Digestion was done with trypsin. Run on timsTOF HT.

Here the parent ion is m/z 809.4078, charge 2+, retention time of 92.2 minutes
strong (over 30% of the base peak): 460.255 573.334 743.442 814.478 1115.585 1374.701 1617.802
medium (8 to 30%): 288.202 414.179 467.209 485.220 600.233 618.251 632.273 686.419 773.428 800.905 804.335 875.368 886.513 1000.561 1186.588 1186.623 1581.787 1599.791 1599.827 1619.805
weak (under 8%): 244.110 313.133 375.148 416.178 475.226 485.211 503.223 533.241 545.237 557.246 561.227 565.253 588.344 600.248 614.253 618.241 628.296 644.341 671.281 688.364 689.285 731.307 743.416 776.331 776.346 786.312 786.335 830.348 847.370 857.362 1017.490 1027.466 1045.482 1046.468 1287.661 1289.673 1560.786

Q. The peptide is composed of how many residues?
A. The peptide is 15 residues long.

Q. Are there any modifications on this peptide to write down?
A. No modifications to list.

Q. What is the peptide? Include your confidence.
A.
  GWSTADWAGIIGDIR (0.99)

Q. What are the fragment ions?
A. [(288.202, "y2"), (460.255, "y4"), (573.334, "y5"), (686.419, "y6"), (743.442, "y7"), (814.478, "y8"), (1000.561, "y9"), (1115.585, "y10"), (1186.623, "y11"), (1287.661, "y12"), (644.341, "y12 2+"), (1374.701, "y13"), (1560.786, "y14"), (244.110, "b2"), (503.223, "b5"), (618.251, "b6"), (804.335, "b7"), (875.368, "b8"), (1045.482, "b10"), (313.133, "b3-H2O"), (414.179, "b4-H2O"), (485.211, "b5-H2O"), (600.248, "b6-H2O"), (786.312, "b7-H2O"), (857.362, "b8-H2O"), (1027.466, "b10-H2O"), (776.331, "a7"), (847.370, "a8"), (800.905, "p-NH3 2+"), (1617.802, "p")]

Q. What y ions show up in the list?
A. y2, y4, y5, y6, y7, y8, y9, y10, y11, y12, y13 and y14.

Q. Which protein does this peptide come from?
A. Capsid and scaffold protein (A0A6M4B771, Pseudomonas phage), residues 226 to 240.

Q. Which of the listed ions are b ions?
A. b2, b5, b6, b7, b8 and b10.